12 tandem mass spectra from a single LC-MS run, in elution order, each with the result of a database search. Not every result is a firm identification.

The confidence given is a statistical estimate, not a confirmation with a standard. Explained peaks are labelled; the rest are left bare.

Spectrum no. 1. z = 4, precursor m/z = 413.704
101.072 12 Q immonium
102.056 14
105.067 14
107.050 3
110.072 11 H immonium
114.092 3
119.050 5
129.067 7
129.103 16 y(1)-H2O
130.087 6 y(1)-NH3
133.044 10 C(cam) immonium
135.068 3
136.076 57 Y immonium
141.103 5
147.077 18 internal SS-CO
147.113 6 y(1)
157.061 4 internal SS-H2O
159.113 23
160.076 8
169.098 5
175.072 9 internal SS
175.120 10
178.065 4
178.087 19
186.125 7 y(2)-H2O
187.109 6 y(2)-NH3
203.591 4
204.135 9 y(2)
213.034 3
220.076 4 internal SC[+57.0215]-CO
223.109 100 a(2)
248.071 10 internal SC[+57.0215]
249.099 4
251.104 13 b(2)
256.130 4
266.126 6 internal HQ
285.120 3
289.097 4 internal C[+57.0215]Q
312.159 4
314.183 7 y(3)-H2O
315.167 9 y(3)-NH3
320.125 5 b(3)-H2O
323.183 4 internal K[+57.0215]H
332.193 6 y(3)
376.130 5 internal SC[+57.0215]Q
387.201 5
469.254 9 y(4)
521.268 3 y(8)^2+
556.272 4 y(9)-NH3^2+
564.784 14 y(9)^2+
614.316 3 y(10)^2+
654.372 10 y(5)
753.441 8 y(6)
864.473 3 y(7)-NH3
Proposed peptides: {"SYSSVSC[+57.0215]QVK[+57.0215]HQGK": "70%"}

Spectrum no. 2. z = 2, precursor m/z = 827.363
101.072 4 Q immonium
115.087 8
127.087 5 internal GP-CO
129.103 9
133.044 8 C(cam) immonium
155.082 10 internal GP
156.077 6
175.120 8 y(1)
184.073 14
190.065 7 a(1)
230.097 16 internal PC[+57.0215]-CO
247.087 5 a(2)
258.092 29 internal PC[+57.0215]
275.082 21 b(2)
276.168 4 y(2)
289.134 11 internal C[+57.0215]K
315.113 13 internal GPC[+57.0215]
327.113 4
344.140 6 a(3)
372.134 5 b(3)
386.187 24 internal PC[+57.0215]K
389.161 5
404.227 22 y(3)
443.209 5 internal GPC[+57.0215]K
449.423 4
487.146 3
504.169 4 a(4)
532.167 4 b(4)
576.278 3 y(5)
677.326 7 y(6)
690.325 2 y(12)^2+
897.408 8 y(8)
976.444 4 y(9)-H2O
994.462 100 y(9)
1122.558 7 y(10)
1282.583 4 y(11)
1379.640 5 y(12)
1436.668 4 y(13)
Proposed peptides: {"[+57.0215]-C[+57.0215]GPC[+57.0215]KPGYTGDQTR": "90%"}
Explained intensity: 87%
Order not shown by the fragments: G7-Y8, G10-D11

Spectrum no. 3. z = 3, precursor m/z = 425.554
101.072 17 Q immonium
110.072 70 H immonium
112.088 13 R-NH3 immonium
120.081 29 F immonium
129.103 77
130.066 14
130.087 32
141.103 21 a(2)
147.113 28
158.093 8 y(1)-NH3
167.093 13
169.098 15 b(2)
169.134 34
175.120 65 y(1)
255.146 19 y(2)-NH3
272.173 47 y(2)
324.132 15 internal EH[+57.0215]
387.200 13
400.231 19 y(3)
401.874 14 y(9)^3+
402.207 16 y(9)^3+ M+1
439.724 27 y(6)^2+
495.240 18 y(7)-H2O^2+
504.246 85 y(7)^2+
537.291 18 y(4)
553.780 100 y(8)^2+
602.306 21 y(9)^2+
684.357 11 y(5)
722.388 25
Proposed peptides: {"APVEH[+57.0215]FHQPR": "75%"}

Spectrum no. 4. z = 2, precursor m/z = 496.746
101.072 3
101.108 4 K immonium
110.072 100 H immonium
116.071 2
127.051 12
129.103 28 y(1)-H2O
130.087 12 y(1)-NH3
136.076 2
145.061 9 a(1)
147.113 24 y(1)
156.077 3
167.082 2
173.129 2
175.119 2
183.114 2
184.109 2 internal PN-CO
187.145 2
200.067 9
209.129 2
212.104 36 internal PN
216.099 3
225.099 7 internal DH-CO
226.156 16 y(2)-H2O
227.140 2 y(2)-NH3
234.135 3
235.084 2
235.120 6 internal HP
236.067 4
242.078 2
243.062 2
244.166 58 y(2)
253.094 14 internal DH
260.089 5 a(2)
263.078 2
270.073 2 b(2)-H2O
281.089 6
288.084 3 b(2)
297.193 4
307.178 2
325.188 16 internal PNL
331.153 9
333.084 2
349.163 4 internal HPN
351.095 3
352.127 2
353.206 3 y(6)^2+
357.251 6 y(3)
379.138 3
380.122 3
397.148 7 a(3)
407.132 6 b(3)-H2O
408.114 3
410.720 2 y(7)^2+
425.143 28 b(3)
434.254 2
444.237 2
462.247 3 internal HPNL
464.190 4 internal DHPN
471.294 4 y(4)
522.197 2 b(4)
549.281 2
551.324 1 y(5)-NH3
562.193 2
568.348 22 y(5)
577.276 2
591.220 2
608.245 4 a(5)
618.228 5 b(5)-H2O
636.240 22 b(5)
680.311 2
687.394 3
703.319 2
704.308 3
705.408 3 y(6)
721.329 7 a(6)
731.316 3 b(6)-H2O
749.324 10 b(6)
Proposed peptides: {"[+57.0215]-DDHPNLPK": "70%", "D[+57.0215]DHPNLPK": "15%"}

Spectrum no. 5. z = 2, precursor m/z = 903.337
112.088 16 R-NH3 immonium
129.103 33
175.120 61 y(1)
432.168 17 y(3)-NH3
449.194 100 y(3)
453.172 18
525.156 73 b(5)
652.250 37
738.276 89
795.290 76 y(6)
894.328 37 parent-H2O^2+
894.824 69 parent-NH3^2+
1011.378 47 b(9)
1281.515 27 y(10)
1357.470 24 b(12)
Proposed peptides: {"NTDGDKWGDAC[+57.0215]DNC[+57.0215]R with a sodium ion in place of a proton (+21.982 Da); the site is not settled": "40%"}

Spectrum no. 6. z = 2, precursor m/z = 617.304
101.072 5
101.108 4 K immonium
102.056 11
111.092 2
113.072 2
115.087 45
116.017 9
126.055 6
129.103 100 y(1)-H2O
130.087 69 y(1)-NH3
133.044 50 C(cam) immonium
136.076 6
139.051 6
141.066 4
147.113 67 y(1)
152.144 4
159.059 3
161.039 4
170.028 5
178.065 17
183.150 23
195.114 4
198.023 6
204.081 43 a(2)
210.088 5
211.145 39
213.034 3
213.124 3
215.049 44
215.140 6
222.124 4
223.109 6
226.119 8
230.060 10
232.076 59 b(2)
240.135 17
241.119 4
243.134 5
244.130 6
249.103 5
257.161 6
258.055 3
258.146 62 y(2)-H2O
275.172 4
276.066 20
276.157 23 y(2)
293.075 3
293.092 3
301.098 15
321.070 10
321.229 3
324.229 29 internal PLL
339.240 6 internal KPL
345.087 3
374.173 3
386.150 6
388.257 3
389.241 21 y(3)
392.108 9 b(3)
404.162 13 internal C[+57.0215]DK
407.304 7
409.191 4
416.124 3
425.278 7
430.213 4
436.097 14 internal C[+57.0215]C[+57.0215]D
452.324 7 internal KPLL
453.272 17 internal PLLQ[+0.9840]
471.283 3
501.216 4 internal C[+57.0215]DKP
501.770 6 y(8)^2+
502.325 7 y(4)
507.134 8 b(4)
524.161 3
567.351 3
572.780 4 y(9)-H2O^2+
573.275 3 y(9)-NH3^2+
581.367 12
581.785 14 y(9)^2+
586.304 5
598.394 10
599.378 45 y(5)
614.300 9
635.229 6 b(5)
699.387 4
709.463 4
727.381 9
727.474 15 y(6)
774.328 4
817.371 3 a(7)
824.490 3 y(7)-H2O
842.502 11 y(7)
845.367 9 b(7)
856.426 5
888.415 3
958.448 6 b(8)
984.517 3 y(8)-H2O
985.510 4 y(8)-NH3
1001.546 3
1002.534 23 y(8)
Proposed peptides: {"AC[+57.0215]C[+57.0215]DKPLLQ[+0.9840]K": "99%"}
Explained intensity: 60%
Order not shown by the fragments: none

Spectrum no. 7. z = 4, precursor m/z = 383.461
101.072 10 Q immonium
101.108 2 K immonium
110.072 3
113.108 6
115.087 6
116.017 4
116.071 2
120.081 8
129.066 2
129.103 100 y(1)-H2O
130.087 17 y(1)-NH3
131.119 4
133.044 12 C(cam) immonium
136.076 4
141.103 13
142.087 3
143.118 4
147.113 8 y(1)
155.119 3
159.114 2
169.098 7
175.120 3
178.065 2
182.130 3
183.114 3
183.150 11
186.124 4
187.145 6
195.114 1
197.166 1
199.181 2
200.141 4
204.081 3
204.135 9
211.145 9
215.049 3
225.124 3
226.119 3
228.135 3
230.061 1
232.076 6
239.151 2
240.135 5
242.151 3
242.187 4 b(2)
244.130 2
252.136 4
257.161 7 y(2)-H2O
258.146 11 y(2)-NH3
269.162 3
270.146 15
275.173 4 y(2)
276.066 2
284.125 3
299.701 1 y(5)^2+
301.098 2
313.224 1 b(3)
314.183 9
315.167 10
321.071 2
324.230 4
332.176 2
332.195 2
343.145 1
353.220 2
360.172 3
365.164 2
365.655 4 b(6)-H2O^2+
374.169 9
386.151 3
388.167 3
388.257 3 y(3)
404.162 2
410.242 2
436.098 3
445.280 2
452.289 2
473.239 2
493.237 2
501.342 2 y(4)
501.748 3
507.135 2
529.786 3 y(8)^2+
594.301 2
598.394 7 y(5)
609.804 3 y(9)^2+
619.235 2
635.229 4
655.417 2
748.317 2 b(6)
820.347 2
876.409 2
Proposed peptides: {"LKAC[+57.0215]C[+57.0215]DK[+57.0215]PLLQK": "70%", "LKAC[+57.0215]C[+57.0215]D[+57.0215]KPLLQK": "5%"}

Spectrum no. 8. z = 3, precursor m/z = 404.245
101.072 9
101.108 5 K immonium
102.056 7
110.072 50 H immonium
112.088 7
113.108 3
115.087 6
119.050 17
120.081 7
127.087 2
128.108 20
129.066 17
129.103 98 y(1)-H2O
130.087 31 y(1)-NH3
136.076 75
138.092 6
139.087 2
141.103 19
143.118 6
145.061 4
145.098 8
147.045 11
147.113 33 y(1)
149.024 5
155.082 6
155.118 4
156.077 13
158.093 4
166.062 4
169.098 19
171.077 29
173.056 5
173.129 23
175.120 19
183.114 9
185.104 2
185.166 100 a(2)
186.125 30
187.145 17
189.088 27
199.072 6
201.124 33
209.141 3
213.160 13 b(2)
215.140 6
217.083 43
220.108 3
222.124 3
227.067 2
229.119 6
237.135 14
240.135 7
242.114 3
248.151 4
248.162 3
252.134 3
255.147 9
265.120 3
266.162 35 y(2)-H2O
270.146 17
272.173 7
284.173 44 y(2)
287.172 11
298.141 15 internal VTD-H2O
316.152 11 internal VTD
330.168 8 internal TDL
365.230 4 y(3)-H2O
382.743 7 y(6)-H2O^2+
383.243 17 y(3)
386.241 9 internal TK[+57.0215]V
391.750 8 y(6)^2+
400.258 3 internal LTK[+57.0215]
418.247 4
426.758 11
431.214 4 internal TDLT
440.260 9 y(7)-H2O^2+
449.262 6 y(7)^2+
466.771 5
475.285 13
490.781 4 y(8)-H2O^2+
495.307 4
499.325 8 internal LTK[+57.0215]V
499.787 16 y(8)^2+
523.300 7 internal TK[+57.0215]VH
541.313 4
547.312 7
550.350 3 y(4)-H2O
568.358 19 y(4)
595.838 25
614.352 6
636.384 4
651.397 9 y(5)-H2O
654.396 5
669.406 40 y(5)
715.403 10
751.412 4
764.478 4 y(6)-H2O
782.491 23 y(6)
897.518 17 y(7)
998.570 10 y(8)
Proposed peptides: {"IVTDLTK[+57.0215]VHK": "35%", "LVTDLTK[+57.0215]VHK": "35%"}

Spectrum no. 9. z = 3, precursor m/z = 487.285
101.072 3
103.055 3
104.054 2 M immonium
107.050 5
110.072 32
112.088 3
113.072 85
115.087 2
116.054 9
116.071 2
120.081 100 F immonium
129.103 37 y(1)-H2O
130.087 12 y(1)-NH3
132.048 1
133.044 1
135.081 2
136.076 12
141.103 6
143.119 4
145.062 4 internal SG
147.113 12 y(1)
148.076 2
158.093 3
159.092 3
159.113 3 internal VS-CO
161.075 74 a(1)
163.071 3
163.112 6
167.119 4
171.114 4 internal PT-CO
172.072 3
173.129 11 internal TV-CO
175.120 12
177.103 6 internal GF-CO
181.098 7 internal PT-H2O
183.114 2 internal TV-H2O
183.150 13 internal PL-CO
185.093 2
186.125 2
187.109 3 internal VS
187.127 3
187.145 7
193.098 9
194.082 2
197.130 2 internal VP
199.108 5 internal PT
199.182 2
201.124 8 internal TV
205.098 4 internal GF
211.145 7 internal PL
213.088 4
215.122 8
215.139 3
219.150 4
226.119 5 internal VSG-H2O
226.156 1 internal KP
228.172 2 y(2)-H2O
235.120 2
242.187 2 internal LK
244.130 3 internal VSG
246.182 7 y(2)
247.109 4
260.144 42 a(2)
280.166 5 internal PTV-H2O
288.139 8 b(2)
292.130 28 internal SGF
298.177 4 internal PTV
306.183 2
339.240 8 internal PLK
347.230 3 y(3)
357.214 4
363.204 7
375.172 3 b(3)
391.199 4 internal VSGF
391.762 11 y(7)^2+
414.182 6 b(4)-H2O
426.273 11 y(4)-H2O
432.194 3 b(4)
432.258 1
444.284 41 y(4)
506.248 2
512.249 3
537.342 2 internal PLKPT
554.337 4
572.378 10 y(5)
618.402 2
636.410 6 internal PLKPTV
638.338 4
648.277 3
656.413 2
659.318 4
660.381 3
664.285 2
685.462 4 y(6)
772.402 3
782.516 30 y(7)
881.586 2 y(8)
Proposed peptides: {"[+57.0215]-MVSGFVPLKPTVK": "70%"}

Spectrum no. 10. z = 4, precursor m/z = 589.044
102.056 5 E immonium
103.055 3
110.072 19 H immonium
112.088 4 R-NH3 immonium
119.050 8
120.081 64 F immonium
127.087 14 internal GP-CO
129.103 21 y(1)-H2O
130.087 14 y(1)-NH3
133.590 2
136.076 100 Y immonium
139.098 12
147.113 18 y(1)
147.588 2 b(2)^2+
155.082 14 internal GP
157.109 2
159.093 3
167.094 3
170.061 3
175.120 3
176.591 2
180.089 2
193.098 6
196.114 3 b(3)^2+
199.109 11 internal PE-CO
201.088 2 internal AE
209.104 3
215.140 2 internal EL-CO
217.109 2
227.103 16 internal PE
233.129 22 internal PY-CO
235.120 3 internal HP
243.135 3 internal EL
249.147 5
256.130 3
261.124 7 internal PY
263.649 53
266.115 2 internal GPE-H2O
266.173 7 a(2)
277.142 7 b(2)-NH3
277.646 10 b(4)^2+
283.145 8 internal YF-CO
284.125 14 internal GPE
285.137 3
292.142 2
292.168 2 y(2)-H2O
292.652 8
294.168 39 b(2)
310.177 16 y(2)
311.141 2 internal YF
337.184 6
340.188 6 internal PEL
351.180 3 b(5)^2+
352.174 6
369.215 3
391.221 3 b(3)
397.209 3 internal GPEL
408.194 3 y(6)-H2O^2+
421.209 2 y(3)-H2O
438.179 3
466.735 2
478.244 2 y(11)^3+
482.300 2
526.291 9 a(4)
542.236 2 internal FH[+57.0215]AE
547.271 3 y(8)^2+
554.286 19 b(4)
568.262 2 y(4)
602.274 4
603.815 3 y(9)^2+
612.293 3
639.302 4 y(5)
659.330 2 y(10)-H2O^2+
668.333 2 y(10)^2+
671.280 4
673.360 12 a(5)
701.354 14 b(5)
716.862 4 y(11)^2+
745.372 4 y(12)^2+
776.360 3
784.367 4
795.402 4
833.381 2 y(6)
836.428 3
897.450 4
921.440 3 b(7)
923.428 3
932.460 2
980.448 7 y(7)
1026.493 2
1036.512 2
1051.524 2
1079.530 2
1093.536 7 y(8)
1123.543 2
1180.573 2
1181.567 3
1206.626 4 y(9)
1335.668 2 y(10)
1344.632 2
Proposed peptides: {"RHPYFYGPELLFH[+57.0215]AEEYK": "70%"}

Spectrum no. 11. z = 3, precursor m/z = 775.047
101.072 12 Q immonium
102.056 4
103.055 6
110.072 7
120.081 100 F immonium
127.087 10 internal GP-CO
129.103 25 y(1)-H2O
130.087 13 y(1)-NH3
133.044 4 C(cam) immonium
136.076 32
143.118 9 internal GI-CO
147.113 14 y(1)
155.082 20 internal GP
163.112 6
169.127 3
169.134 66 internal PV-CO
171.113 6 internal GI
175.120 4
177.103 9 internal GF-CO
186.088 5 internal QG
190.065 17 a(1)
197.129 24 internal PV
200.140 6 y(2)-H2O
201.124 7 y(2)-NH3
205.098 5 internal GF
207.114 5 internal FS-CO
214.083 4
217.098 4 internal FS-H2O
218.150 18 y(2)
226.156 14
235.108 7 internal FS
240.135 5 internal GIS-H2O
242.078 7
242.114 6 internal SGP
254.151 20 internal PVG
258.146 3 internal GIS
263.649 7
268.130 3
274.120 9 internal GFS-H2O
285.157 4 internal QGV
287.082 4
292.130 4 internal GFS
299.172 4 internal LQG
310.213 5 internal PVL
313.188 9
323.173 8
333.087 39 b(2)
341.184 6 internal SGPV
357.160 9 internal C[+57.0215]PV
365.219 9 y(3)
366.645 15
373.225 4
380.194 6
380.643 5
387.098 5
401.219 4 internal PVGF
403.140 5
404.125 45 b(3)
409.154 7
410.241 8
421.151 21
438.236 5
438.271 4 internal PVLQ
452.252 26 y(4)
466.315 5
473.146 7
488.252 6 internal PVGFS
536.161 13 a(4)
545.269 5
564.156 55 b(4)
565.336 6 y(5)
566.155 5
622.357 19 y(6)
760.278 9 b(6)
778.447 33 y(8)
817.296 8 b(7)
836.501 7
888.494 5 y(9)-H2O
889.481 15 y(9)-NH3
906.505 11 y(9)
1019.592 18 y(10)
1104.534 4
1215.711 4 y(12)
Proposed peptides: {"[+57.0215]-C[+57.0215]DAC[+57.0215]PVGFSGPVLQGVGISFAK": "75%"}

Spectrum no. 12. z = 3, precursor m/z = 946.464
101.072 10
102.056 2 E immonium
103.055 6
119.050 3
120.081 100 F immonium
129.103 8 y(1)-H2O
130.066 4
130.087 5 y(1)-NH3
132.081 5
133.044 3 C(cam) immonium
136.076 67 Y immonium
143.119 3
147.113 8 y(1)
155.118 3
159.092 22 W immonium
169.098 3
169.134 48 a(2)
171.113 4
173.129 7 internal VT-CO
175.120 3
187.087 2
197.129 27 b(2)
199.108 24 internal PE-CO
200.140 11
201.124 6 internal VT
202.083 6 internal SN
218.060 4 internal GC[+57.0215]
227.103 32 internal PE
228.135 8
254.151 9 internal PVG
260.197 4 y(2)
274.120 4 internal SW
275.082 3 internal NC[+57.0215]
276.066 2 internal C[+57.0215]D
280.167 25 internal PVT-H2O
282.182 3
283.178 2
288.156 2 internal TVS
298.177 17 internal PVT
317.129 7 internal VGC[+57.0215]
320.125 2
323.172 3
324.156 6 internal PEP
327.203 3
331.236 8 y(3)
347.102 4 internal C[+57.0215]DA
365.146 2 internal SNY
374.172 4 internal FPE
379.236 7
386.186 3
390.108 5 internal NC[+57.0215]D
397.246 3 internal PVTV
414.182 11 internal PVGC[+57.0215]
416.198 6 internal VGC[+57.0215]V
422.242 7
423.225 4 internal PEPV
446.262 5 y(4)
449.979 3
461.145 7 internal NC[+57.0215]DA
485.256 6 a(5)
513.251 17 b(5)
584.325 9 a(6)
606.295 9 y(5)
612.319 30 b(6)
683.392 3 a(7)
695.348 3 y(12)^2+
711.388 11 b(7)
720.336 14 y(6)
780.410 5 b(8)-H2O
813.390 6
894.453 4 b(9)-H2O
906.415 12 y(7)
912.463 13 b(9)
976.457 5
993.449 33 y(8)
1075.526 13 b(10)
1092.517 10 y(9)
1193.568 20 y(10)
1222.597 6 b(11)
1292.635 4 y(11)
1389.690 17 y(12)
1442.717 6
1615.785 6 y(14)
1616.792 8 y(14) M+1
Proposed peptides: {"VPVGC[+57.0215]VVSNYFPEPVTVSWNC[+57.0215]DALK": "75%"}

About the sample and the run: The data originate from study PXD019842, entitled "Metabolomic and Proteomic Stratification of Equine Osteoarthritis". The origin of the sample is Equus caballus. Sample conditions: material: synovial fluid; extract: native (no depletion). Proteolytic enzyme: trypsin. Instrument | Q Exactive.